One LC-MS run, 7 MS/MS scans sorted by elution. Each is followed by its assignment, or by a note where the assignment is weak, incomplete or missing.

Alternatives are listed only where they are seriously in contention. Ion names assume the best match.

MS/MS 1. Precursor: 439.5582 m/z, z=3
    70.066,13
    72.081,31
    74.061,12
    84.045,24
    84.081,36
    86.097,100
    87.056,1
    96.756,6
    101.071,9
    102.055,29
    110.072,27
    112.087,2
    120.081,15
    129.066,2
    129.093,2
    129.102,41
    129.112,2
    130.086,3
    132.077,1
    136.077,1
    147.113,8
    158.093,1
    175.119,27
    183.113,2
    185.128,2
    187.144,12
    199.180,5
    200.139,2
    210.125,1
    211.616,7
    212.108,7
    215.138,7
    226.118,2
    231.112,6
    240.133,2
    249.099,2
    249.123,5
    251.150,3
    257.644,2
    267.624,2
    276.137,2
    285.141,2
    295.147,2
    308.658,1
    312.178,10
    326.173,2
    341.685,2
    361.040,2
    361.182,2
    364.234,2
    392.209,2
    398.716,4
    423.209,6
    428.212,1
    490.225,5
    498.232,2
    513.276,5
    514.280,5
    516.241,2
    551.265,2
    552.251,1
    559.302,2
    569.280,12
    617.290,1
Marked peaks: 175.119 -> y(1) +R, 312.178 -> y(2) +H, 569.280 -> y(4) +EQ, 285.141 -> y(4)++, 341.685 -> y(5)++ +L, 392.209 -> y(6)++ +T, 158.093 -> y(1)-NH3, 295.147 -> y(2)-NH3, 423.209 -> y(3)-NH3, 212.108 -> y(3)-NH3++, 551.265 -> y(4)-H2O, 552.251 -> y(4)-NH3, 276.137 -> y(4)-H2O++, 516.241 -> b(4)-H2O, 617.290 -> b(5)-H2O, 102.055 -> a(1), 249.123 -> a(2), 187.144 -> TL-CO internal, 215.138 -> TL internal, 74.061 -> imm. T, 84.045 -> imm. E-H2O, 84.081 -> imm. K-NH3, 86.097 -> imm. L/I, 101.071 -> imm. Q, 110.072 -> imm. H, 112.087 -> imm. R-NH3, 120.081 -> imm. F, 129.112 -> imm. R
Putative peptide: EFKETLEQHR
Match probability: 85%
Close rivals: none found
Elemental formula: C57H89N17O19 | Protein match: EF-hand domain-containing protein (TRIADDRAFT_54259, B3RRJ3) | Location: 1493-1502 | Measured neutral mass: 1315.653 Da

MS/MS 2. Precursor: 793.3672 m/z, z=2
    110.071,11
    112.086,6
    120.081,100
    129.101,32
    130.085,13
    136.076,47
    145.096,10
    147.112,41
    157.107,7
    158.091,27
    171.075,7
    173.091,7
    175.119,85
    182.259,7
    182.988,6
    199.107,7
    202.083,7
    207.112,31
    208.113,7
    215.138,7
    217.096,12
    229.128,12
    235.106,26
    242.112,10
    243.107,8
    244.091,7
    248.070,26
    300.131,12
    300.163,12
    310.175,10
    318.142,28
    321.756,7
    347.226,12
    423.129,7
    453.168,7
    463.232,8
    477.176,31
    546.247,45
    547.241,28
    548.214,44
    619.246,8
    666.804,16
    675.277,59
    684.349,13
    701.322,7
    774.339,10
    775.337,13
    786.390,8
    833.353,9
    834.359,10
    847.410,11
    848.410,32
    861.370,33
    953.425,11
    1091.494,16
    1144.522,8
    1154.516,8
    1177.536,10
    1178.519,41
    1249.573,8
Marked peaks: -
Putative peptide: no peptide assigned
Measured neutral mass: 1584.720 Da

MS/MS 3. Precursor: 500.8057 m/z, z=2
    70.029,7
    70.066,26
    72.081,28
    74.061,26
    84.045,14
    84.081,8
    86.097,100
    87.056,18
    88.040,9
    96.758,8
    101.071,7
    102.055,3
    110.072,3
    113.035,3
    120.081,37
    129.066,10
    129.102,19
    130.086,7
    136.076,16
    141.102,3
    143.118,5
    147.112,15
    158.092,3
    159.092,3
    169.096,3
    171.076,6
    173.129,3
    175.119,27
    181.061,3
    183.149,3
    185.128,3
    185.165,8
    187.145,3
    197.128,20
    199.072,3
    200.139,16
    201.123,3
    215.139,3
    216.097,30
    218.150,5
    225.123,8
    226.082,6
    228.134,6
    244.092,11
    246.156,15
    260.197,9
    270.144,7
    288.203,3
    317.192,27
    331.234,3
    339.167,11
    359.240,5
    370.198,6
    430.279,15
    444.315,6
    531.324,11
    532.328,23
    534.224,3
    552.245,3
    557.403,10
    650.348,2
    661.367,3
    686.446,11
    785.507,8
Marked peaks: 147.112 -> y(1) +K, 218.150 -> y(2) +A, 331.234 -> y(3) +L, 444.315 -> y(4) +I, 557.403 -> y(5) +L, 686.446 -> y(6) +E, 129.102 -> y(1)-H2O, 130.086 -> y(1)-NH3, 200.139 -> y(2)-H2O, 201.123 -> y(2)-NH3, 270.144 -> b(5)-H2O++, 84.045 -> imm. E-H2O, 84.081 -> imm. K-NH3, 86.097 -> imm. L/I, 102.055 -> imm. E
Putative peptide: KEGELILAK
Match probability: 85%
Close rivals: KGELIEALK - 5%
More than one peptide fits the precursor and some of the fragments.
Elemental formula: C45H81N11O14 | Protein match: Uncharacterized protein (TRIADDRAFT_54431, B3RS06) | Location: 592-600 | Measured neutral mass: 999.597 Da

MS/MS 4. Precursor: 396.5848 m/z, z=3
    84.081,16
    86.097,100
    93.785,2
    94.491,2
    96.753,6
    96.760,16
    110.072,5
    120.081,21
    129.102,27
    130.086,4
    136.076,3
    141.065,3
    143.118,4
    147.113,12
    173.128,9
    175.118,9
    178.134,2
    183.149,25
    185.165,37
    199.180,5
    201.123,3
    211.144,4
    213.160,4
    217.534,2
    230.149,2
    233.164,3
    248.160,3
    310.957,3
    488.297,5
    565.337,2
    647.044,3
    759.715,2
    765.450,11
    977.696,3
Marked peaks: 147.113 -> y(1) +K, 248.160 -> y(2) +T, 765.450 -> y(6), 488.297 -> y(8)++ +PI, 213.160 -> b(2) +IV, 129.102 -> y(1)-H2O, 130.086 -> y(1)-NH3, 230.149 -> y(2)-H2O, 185.165 -> a(2), 183.149 -> PI-CO internal, 211.144 -> PI internal, 84.081 -> imm. K-NH3, 86.097 -> imm. L/I, 120.081 -> imm. F
Putative peptide: IVPIKELFTK
Match probability: 80%
Close rivals: none found
Measured neutral mass: 1186.733 Da

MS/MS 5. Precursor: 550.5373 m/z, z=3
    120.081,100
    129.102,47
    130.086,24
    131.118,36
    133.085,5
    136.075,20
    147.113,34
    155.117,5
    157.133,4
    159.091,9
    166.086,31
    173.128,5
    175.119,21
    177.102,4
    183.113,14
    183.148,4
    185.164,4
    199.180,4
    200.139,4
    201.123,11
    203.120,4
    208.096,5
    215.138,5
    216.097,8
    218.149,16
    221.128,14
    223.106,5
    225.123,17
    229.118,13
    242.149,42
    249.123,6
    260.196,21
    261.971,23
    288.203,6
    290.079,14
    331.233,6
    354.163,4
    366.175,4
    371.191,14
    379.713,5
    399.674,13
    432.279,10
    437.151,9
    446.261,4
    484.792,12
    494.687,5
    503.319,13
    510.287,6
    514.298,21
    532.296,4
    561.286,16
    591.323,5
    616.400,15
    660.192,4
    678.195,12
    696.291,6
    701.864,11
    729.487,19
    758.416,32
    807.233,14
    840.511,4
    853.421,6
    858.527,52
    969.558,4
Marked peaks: -
Putative peptide: no peptide assigned
Measured neutral mass: 1648.590 Da

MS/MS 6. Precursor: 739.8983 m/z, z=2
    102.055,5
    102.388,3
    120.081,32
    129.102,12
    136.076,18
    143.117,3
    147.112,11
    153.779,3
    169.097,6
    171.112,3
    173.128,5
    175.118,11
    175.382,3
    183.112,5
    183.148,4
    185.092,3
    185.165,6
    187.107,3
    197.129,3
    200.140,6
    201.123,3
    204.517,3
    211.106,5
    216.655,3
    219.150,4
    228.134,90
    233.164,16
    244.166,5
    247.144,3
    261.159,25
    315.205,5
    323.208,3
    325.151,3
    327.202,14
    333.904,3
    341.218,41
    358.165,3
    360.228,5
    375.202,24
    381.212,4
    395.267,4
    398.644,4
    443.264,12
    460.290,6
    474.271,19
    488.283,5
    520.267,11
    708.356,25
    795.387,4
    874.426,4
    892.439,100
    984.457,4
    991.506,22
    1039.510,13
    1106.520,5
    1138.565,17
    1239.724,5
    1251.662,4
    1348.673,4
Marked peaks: -
Putative peptide: no confident match
Measured neutral mass: 1477.782 Da

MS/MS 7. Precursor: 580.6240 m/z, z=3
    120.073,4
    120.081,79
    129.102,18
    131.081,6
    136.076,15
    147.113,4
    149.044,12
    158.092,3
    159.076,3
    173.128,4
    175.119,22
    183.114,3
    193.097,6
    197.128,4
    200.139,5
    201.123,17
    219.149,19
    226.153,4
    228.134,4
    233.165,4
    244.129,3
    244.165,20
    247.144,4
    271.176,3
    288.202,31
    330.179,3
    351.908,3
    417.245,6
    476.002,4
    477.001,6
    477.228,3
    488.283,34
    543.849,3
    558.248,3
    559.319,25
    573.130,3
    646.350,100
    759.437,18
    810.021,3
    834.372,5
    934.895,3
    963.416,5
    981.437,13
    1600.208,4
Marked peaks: -
Putative peptide: no peptide assigned
Measured neutral mass: 1738.850 Da

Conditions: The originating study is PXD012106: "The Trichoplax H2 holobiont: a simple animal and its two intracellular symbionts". The sample was sourced from Trichoplax sp. H2. Experimental condition: material: whole animals. The digesting enzyme was trypsin. The spectra come from Q Exactive, and fragmentation was by HCD.